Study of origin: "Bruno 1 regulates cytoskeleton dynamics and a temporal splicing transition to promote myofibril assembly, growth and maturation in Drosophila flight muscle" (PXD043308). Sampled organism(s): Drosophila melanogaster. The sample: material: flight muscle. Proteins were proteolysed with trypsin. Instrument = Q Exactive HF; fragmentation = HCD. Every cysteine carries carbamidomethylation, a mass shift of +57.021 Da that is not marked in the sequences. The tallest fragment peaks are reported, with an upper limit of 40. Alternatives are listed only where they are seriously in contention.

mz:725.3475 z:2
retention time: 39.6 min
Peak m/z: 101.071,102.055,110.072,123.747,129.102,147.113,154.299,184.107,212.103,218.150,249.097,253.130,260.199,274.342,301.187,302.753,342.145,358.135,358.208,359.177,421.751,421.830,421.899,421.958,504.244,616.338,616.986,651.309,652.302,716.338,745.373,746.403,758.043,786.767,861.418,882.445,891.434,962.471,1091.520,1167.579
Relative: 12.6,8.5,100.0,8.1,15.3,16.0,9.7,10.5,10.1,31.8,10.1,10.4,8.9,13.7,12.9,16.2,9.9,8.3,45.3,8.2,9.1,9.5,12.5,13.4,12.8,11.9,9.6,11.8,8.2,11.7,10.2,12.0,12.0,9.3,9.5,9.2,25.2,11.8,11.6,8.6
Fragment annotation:
147.113  y1
260.199  y2
891.434  y9
962.471  y10
1091.520  y11
359.177  b3
129.102  y1-18
652.302  y13-18^2
342.145  b3-17
101.071  a1
716.338  precursor-18^2
102.055  imm(E)
Top hit: QMVEATGGESEALK
Certainty: strong
Also possible: none in contention
Modified residues: none; Backbone bonds with an ion: 5 of 13; Measured neutral mass: 1448.680 Da